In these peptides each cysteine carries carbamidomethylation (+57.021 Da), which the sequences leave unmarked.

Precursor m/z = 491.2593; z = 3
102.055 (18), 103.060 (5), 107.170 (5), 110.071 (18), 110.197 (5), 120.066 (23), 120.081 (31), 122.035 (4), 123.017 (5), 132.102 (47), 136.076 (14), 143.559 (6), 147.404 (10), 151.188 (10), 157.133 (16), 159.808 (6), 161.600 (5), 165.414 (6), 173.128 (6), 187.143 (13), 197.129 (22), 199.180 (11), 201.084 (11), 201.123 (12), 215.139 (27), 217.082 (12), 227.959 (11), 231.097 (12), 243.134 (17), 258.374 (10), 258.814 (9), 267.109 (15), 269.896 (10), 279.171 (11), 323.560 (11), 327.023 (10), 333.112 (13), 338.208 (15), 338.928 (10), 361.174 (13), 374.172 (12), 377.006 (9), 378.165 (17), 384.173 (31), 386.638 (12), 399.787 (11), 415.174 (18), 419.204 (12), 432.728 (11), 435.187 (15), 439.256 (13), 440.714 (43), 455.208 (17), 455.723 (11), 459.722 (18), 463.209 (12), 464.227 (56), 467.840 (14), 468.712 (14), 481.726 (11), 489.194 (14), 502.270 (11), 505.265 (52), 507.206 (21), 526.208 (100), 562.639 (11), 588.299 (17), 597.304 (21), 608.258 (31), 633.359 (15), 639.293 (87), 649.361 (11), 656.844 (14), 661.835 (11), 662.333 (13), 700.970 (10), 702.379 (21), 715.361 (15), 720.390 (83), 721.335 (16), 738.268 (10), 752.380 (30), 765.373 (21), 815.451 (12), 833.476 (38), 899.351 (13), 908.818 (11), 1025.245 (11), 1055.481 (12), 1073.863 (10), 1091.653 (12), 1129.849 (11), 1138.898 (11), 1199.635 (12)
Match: HEMQILSKPEFI
How sure: high, 99%
Competing matches: none found
Molecular formula: C67H106N16O19S
Monoisotopic mass: 1470.7541 Da
Precursor error: +1.3 ppm
Order taken from the database: H1-E2, M3-Q4, P9-E10
Peak labels: 102.06 = immonium E; 110.07 = immonium H; 120.08 = immonium F; 132.10 = y1; 267.11 = b2; 279.17 = y2; 374.17 = int PEF; 502.27 = int KPEF; 505.27 = y4; 526.21 = b4; 588.30 = b10-H2O++; 597.30 = b10++; 633.36 = y5; 639.29 = b5; 661.84 = b11-H2O++; 662.33 = b11-H2O++ iso1; 702.38 = y6-H2O; 720.39 = y6; 752.38 = b6; 833.48 = y7

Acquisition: Experimental condition: run type: standard. Precursor fragmentation: HCD. Material: synthetic peptides.